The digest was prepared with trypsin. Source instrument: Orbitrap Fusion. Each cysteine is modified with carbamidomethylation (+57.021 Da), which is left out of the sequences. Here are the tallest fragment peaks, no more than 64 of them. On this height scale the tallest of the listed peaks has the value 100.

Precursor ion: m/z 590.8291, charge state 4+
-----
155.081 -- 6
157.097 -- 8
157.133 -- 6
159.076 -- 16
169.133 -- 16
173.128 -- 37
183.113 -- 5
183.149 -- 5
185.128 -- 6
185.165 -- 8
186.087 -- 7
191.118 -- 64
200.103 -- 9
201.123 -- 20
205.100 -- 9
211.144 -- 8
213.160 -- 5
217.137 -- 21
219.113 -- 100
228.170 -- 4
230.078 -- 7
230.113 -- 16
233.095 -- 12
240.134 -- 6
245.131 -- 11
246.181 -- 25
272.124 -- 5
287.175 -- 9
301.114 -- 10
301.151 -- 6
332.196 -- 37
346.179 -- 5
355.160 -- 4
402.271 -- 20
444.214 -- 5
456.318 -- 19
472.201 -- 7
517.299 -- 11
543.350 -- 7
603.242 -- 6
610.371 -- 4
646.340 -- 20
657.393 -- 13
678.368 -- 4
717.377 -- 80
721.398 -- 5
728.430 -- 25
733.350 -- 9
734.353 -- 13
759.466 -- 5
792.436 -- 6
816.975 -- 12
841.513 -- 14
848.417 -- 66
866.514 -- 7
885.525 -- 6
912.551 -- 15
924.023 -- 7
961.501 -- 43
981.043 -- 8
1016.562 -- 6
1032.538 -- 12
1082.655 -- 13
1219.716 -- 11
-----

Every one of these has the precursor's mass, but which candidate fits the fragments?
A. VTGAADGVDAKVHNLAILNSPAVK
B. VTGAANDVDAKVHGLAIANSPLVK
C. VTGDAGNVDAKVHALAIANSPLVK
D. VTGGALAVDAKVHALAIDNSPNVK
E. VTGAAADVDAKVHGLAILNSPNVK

B; VTGAANDVDAKVHGLAIANSPLVK. Count the b and y ions that match: 7 for A, 16 for B, 9 for C, 2 for D and 4 for E.

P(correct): 99%
Interpreted peaks: {"173.128": "a2+", "183.113": "b2-H2O+", "200.103": "internal GAA", "201.123": "b2+", "228.170": "y2-H2O+", "230.113": "internal TGA", "240.134": "b3-H2O+", "246.181": "y2+", "301.114": "internal AND", "301.151": "internal TGAA", "456.318": "y4+", "543.350": "y5+", "657.393": "y6+", "728.430": "y7+", "759.466": "y15++", "816.975": "y16++", "841.513": "y8+", "866.514": "y17++", "912.551": "y9+", "924.023": "y18++", "981.043": "y19++", "1016.562": "y20++", "1082.655": "y11+", "1219.716": "y12+"}